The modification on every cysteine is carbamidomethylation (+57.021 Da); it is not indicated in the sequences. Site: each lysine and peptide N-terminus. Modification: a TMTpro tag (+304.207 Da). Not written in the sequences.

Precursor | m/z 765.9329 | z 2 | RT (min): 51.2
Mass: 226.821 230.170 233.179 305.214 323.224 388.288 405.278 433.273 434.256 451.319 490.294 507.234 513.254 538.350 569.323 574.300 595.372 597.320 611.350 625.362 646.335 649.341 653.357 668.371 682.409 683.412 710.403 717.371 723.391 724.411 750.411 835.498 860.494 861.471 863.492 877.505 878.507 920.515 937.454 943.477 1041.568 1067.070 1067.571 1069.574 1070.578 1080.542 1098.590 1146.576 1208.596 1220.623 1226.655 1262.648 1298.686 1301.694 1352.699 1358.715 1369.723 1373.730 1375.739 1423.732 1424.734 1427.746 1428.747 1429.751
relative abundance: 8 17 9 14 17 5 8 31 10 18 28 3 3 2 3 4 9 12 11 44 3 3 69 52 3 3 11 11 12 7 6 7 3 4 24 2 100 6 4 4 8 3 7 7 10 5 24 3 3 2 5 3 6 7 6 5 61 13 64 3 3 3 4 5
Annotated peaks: 451.319 y1 +K, 611.350 y2 +C, 668.371 y3 +G, 878.507 y5 +PI, 1041.568 y6 +Y, 1098.590 y7 +G, 433.273 b1 +Q, 490.294 b2 +G, 653.357 b3 +Y, 750.411 b4 +P, 863.492 b5 +I, 920.515 b6 +G, 1080.542 b7 +C, 405.278 a1, 625.362 a3, 835.498 a5, 305.214 intact tag
ID: QGYPIGCK (firm, 99%)
Precursor mass error: -0.6 ppm | Matched intensity: 54% | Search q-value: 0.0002 | Observed mass: 1529.851 Da

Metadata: Proteins were proteolysed with trypsin. Tandem mass spectra were obtained on Orbitrap Fusion Lumos.